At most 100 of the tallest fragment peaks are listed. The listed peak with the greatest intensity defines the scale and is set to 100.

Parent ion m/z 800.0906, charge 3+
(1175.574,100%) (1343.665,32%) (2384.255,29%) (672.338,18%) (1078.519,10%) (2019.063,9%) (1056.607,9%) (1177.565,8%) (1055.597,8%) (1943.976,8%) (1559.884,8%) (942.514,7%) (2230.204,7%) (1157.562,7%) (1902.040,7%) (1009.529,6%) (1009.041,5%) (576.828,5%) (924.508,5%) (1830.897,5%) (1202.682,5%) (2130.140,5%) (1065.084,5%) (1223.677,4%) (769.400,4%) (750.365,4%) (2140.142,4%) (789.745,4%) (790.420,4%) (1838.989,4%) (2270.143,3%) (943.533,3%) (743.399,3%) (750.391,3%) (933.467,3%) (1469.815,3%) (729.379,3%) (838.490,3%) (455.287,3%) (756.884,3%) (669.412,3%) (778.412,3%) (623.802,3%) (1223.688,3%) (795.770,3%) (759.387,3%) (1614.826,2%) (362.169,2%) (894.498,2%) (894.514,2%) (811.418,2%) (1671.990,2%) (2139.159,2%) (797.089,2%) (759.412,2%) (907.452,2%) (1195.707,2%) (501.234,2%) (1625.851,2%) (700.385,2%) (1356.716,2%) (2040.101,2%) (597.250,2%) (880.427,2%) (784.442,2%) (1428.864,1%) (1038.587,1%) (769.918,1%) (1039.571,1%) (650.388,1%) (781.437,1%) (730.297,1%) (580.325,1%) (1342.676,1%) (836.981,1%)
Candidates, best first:
1. LEIVLTDTGLPAPPTEGDAVAYR | strong, 90%
Error: +3.0 ppm
Backbone bonds with an ion: 10 of 22
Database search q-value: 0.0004
Matched peaks: 1175.574 (y11); 1343.665 (y13); 672.338 (y13^2+); 1078.519 (y10); 1056.607 (b10 isotope); 1055.597 (b10); 1943.976 (y19); 942.514 (b9); 1157.562 (y11-H2O); 924.508 (b9-H2O); 1830.897 (y18); 455.287 (b4); 669.412 (b6); 623.802 (y12^2+); 1223.688 (b12); 1614.826 (y16); 597.250 (PPTEGD internal); 880.427 (y8); 784.442 (b7)

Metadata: The digest was prepared with trypsin. The instrument in this experiment was timsTOF HT.